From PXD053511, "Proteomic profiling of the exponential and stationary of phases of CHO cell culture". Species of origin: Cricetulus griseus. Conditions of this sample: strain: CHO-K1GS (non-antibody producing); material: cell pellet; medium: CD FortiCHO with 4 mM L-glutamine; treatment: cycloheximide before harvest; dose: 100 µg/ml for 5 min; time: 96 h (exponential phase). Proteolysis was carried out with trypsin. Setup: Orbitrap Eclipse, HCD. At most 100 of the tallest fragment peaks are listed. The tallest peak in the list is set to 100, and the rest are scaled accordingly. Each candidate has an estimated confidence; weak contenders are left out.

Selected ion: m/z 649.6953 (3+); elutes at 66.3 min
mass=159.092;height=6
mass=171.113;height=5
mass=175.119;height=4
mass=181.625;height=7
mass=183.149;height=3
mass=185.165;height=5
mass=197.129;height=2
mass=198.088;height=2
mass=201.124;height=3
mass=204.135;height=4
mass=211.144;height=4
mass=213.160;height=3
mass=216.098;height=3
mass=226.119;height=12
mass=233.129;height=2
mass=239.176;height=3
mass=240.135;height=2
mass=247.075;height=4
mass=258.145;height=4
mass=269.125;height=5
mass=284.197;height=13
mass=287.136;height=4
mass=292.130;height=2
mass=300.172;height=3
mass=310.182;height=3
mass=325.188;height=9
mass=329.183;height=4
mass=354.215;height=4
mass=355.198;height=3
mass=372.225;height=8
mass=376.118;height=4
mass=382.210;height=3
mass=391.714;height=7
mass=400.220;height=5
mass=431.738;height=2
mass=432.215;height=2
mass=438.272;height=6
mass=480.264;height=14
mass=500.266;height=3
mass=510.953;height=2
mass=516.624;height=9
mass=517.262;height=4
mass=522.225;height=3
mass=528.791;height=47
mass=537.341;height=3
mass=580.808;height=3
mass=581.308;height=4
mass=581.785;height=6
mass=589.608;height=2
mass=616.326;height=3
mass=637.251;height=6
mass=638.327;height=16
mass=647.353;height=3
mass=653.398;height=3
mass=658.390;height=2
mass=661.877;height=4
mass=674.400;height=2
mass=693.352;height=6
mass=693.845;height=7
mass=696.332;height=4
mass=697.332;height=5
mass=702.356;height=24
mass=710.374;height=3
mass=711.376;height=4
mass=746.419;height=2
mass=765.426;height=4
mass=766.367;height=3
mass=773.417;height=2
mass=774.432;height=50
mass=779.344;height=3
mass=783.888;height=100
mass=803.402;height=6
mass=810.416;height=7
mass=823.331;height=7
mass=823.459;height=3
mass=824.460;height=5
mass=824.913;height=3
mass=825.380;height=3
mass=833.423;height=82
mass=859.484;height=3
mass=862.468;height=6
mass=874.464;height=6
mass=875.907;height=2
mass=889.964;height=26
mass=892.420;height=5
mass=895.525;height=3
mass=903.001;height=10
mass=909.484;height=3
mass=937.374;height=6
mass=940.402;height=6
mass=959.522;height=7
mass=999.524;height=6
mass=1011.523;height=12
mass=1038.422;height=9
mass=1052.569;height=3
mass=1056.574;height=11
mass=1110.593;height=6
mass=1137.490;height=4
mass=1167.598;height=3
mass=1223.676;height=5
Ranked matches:
1. AASGLPQVLVHTDAAQALGK (confidence 99%)
Mods: none
Molecular formula: C85H143N25O27
Theoretical neutral mass: 1946.0585 Da
Explained intensity: 28%
Neutral mass: 1946.064 Da
Order taken from the database: P6-Q7, A14-L18, G19-K20
Peaks accounted for:
| m/z | ion |
|---|---|
| 774.432 | y15++ |
| 528.791 | b11-NH3++ |
| 1011.523 | y10+ |
| 903.001 | y18++ |
| 325.188 | int PQV |
| 372.225 | a5+ |
| 1110.593 | y11+ |
| 438.272 | int LPQV |
| 874.464 | y9+ |
| 269.125 | b4-H2O+ |
| 1223.676 | y12+ |
| 400.220 | b5+ |
| 204.135 | y2+ |
| 258.145 | int SGL |
| 765.426 | y15-H2O++ |
| 329.183 | int ASGL |
| 287.136 | b4+ |
| 661.877 | y13++ |
| 537.341 | int PQVLV |
| 859.484 | y17++ |
| 382.210 | b5-H2O+ |
| 216.098 | int ASG |
| 355.198 | int SGLP |
| 674.400 | int PQVLVH |
| 658.390 | y7+ |
| 198.088 | int ASG-H2O |
| 240.135 | int SGL-H2O |
| 773.417 | y8+ |
Looks chimeric with: KVPGVTAIELDEDTGTFR (3+), giving y1+ 175.119, y5+ 581.308, b7+ 653.398, y6+ 696.332, y7+ 825.380, b9+ 895.525, y8+ 940.402